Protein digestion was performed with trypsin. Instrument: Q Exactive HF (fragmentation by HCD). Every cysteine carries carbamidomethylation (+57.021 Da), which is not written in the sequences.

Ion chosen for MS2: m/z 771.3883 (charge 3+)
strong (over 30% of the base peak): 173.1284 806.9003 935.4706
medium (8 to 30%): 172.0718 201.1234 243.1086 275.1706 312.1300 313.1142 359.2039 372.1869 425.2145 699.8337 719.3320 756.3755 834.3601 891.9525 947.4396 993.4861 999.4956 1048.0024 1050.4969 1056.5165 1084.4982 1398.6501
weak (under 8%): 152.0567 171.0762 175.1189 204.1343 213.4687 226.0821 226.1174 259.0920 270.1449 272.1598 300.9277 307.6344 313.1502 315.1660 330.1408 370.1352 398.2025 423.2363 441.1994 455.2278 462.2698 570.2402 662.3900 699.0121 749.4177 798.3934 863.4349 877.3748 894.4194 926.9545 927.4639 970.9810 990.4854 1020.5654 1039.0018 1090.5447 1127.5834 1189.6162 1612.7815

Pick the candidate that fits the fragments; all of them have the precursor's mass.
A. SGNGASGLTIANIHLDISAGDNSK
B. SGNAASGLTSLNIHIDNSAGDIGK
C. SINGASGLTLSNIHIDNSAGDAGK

C. Matches among the b and y ions: 0 for A, 2 for B and 20 for C.

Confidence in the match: high
Assignments: {"173.1284": "a2", "935.4706": "y19^2", "806.9003": "y16^2", "1056.5165": "y22^2", "201.1234": "b2", "1084.4982": "y11", "275.1706": "y3", "834.3601": "y9", "891.9525": "y18^2", "999.4956": "y21^2", "947.4396": "y10", "1398.6501": "y14", "243.1086": "NGA internal", "1048.0024": "y22-NH3^2", "172.0718": "NG internal", "756.3755": "y15^2", "699.8337": "y14^2", "719.3320": "y8", "372.1869": "b4", "425.2145": "b5-H2O", "315.1660": "b3", "863.4349": "y17^2", "927.4639": "y19-NH3^2 13C", "204.1343": "y2", "1612.7815": "y16", "798.3934": "y16-NH3^2", "970.9810": "y20^2", "990.4854": "y21-H2O^2", "330.1408": "NGAS internal", "272.1598": "GLT internal", "926.9545": "y19-NH3^2"}